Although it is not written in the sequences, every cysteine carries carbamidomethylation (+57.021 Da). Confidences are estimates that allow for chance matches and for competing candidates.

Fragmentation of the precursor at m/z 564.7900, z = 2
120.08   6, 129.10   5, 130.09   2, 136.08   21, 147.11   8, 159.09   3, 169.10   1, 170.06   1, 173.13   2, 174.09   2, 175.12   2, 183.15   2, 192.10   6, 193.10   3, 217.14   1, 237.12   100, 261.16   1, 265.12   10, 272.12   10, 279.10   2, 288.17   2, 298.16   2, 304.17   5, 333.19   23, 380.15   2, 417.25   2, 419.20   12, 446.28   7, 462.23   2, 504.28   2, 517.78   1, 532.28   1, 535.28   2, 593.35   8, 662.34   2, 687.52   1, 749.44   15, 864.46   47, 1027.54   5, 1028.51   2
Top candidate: TYDGVFIWK
How sure: high
Modified residues: none
Calculated monoisotopic mass: 1127.5651 Da
Error: +0.3 ppm
Intensity explained: 88%
Backbone bonds with an ion: 7 of 8
Species: Homo sapiens
Annotated peaks:
ion	m/z
imm(F)	120.08
y1-H2O	129.10
y1-NH3	130.09
imm(Y)	136.08
y1	147.11
imm(W)	159.09
a2	237.12
internal FI	261.16
b2	265.12
internal DGV	272.12
internal YD	279.10
internal GVF	304.17
y2	333.19
b3	380.15
internal GVFI	417.25
internal DGVF	419.20
y3	446.28
y4	593.35
y6	749.44
y7	864.46
y8	1027.54

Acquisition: The sample was taken from Homo sapiens. Fragmentation used: HCD.